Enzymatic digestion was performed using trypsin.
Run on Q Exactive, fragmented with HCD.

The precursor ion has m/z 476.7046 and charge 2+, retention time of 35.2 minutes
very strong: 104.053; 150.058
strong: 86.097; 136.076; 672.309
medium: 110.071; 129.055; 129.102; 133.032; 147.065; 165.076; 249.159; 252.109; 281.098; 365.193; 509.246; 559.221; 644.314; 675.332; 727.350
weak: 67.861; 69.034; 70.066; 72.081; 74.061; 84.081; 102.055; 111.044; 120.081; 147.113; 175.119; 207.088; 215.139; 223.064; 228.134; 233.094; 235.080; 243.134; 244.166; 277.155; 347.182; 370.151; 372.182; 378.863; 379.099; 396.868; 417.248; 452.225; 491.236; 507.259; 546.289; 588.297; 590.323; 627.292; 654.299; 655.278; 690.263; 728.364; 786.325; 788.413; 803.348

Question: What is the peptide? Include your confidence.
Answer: HNISGYMM
Assignment confidence: very high

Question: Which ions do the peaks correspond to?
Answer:
- 86.097: immonium L/I
- 104.053: immonium M
- 110.071: immonium H
- 136.076: immonium Y
- 150.058: y1+
- 228.134: internal NI
- 235.080: b2-NH3+
- 252.109: b2+
- 281.098: y2+
- 347.182: b3-H2O+
- 365.193: b3+
- 452.225: b4+
- 491.236: b5-H2O+
- 509.246: b5+
- 644.314: a6+
- 654.299: b6-H2O+
- 655.278: b6-NH3+
- 672.309: b6+
- 786.325: b7-NH3+
- 803.348: b7+

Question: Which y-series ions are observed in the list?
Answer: y1 and y2.

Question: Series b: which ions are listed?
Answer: b2, b3, b4, b5, b6 and b7.

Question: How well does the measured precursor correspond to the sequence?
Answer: Calc. m/z 476.7044, error +0.4 ppm.